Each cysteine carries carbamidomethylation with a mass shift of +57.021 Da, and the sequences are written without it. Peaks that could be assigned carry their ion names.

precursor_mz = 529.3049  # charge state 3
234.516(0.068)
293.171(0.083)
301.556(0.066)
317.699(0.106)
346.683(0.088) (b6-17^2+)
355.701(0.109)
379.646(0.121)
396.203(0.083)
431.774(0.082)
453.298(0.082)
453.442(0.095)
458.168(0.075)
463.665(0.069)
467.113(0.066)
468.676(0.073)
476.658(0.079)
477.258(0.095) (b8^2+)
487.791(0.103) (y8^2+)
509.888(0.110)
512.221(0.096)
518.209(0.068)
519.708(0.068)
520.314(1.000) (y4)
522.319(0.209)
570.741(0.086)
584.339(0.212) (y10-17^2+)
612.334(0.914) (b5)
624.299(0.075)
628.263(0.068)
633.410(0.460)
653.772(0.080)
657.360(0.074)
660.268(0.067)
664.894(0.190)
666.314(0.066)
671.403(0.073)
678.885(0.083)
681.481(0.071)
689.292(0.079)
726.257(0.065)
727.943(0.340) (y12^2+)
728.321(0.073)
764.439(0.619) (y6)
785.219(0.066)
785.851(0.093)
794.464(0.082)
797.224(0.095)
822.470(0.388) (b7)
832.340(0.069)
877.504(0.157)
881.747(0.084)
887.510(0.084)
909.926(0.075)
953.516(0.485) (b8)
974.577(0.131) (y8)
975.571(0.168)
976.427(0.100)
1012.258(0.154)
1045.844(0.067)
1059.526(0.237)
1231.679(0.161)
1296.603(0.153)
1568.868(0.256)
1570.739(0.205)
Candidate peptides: {"MNRPLPIMIPIYK": "99%"}
Modified residues: none | Chemical formula: C74H124N18O16S2 | Calculated monoisotopic mass: 1584.8884 Da | Matched intensity: 43% | Bond coverage: 5 of 12 | Protein: Glycerol-3-phosphate dehydrogenase (AM587_10005591, W2GX94) | Position in protein: 156-168 | Taxon: Phytophthora nicotianae | Measured neutral mass: 1584.893 Da | Termini: one end was not made by the enzyme

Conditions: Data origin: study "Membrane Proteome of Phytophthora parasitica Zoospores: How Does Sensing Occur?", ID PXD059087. Sample: Phytophthora nicotianae. Sample details: material: zoospore flagella membrane fraction; time: zoospore stage; medium: V8 liquid medium, then 2% water agar for 7 days, zoospores released in water; extract: membrane-enriched (Mem-PER), SDS-PAGE gel band in-gel tryptic digest. Digestion of the proteins employed trypsin. Instrument for these spectra: timsTOF Pro.